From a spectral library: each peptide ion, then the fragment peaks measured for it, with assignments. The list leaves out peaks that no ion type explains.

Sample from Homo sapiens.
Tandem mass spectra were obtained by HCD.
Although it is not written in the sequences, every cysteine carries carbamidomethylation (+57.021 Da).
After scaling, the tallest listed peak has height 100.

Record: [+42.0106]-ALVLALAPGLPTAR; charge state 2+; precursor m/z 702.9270
175.118|5 <y1>
185.127|2 <internal LA>
185.163|2 <internal LV-28>
199.143|2 <a2>
213.158|3 <internal LV>
227.137|44 <b2>
246.154|1 <y2>
252.132|1 <internal PTA-18>
268.164|1 <internal PGL>
270.143|1 <internal PTA>
284.194|3 <internal VLA>
298.210|16 <a3>
326.205|92 <b3>
427.226|5 <y4-17>
439.288|86 <b4>
444.253|13 <y4>
510.325|68 <b5>
537.300|1 <internal PGLPTA>
557.337|2 <y5>
614.357|3 <y6>
623.408|7 <b6>
694.381|4 <y7-17>
711.409|100 <y7>
764.435|2 <y8-18>
782.445|30 <y8>
895.529|14 <y9>
966.564|12 <y10>
1079.649|6 <y11>
Conf.: 0.99

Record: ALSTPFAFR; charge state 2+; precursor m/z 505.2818
120.082|19 <imm. F>
157.135|73 <a2>
161.093|3 <internal ST-28>
171.078|8 <internal ST-18>
173.130|6 <internal LS-28>
175.120|8 <y1>
185.130|34 <b2>
189.088|3 <internal ST>
191.119|4 <internal FA-28>
201.125|3 <internal LS>
217.135|3 <internal PF-28>
219.114|3 <internal FA>
245.130|3 <internal PF>
254.152|12 <b3-18>
272.162|5 <b3>
305.163|2 <y2-17>
316.168|4 <internal PFA>
319.179|26 <y5^2+>
322.189|3 <y2>
355.201|8 <b4-18>
360.697|6 <y6-18^2+>
369.704|3 <y6^2+>
376.199|2 <y3-17>
393.228|9 <y3>
404.215|3 <y7-18^2+>
463.239|1 <internal PFAF>
540.298|14 <y4>
620.325|7 <y5-17>
637.350|94 <y5>
720.389|1 <y6-18>
721.376|1 <y6-17>
738.399|16 <y6>
807.420|3 <y7-18>
825.432|100 <y7>
Conf.: 0.99

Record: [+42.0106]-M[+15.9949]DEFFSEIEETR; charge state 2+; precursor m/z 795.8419
162.060|12 <a1>
190.055|94 <b1>
245.078|75 <internal DE>
276.169|11 <y2>
305.081|41 <b2>
392.146|45 <internal DEF>
405.212|12 <y3>
406.128|13 <a3>
434.126|64 <b3>
534.258|43 <y4>
581.191|16 <b4>
647.336|15 <y5>
863.414|100 <y7>
1010.491|91 <y8>
1157.556|45 <y9>
1158.568|45 <y9 isotope>
1401.621|43 <y11>
Conf.: 0.99

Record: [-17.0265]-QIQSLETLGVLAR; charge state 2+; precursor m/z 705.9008
101.071|38 <imm. Q>
102.055|22 <imm. E>
157.133|5 <internal LA-28>
173.128|7 <internal SL-28>
175.119|39 <y1>
185.128|5 <internal LA>
197.128|25 <a2>
198.087|31 <internal QS-18>
201.124|11 <internal SL>
213.086|6 <internal ET-18>
215.138|7 <internal TL>
216.098|6 <internal QS>
225.123|21 <b2>
231.096|9 <internal ET>
242.149|9 <internal IQ>
243.133|9 <internal LE>
246.156|19 <y2>
342.212|7 <y3-17>
353.181|51 <b3>
359.240|34 <y3>
412.217|6 <a4>
422.203|100 <b4-18>
440.213|33 <b4>
458.309|11 <y4>
515.329|70 <y5>
535.286|30 <b5-18>
553.300|15 <b5>
628.413|19 <y6>
682.336|10 <b6>
729.460|54 <y7>
840.499|9 <y8-18>
858.503|84 <y8>
971.591|16 <y9>
1058.620|27 <y10>
Conf.: 0.99

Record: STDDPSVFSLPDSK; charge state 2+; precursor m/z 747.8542
120.081|3 <imm. F>
129.103|16 <y1-18>
147.113|3 <y1>
157.098|3 <internal PS-28>
161.093|17 <a2>
167.083|14 <internal PS-18>
171.078|21 <b2-18>
185.093|12 <internal PS>
189.088|31 <b2>
213.089|11 <internal DP>
216.136|14 <y2-18>
234.146|71 <y2>
266.152|18 <internal PSV-18>
282.110|9 <internal DPS-18>
284.163|6 <internal PSV>
286.105|16 <b3-18>
300.121|17 <internal DPS>
304.117|8 <b3>
314.100|3 <internal TDD-18>
332.112|6 <internal TDD>
349.180|7 <y3>
401.131|12 <b4-18>
419.142|13 <b4>
428.216|16 <y4-18>
446.227|100 <y4>
541.302|3 <y5-18>
559.310|14 <y5>
646.343|22 <y6>
684.292|6 <b7-18>
702.301|2 <b7>
793.413|38 <y7>
892.489|9 <y8>
979.516|8 <y9>
1058.544|3 <y10-18>
1076.572|28 <y10>
Conf.: 0.99

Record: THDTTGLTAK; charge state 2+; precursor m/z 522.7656
110.071|20 <imm. H>
129.102|20 <y1-18>
130.086|19 <y1-17>
147.112|21 <y1>
200.137|4 <y2-18>
211.116|6 <a2>
218.148|21 <y2>
221.102|9 <b2-18>
239.112|96 <b2>
253.092|21 <internal HD>
319.195|18 <y3>
336.127|5 <b3-18>
354.139|28 <b3>
472.239|40 <y9^2+>
489.298|17 <y5>
513.763|7 <prec-18^2+>
590.349|7 <y6>
691.397|35 <y7>
726.329|8 <b7>
788.405|9 <y8-18>
806.420|100 <y8>
827.383|7 <b8>
Conf.: 0.99